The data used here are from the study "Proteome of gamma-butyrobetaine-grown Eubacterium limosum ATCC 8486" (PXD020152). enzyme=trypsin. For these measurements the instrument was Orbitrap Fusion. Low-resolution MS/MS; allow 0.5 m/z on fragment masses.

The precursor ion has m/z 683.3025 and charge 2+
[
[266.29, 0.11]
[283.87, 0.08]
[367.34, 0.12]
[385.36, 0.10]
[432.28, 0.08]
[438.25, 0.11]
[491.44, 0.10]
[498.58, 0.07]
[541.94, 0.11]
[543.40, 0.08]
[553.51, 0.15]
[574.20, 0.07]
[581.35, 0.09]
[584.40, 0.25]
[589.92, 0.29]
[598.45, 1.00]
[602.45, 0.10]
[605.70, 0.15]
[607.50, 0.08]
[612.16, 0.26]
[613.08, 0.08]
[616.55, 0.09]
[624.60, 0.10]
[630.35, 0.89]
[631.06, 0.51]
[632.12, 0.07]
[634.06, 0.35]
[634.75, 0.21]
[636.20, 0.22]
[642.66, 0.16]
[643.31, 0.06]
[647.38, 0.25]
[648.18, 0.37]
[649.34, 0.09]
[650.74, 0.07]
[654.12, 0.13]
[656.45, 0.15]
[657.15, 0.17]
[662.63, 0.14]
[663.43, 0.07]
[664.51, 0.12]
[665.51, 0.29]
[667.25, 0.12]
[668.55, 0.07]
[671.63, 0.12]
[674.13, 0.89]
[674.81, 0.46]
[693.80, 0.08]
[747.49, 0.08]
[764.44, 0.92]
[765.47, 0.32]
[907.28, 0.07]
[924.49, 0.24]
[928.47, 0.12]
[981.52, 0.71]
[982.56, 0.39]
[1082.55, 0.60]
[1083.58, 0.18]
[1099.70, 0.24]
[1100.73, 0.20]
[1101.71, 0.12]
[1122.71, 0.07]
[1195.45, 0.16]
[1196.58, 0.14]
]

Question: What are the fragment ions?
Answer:
mz,ion
438.25,y_3
553.51,y_4
667.25,y_5
764.44,y_6
924.49,y_7
981.52,y_8
491.44,y_8^2
1082.55,y_9
541.94,y_9^2
1195.45,y_10
598.45,y_10^2
634.06,y_11^2
385.36,b_4
602.45,b_6
928.47,b_9
747.49,y_6-NH3
907.28,y_7-NH3
266.29,b_3-H2O
367.34,b_4-H2O
584.40,b_6-H2O
674.13,parent-H2O^2
765.47,y_6+i
982.56,y_8+i
1083.58,y_9+i
1196.58,y_10+i

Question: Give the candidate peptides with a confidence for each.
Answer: {"VALTGC[+57.0215]PNDC[+57.0215]MK": "firm"}

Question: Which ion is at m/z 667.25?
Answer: Ion y_5 is the peak at m/z 667.25: the last 5 residues (NDCMK), charge 1+.

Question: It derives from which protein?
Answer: Sulfite reductase subunit C (B2M23_16120, A0AAC9W4C0), residues 140 to 151 (not unique: other genes encoding it, 2).

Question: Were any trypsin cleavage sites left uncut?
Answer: No missed sites.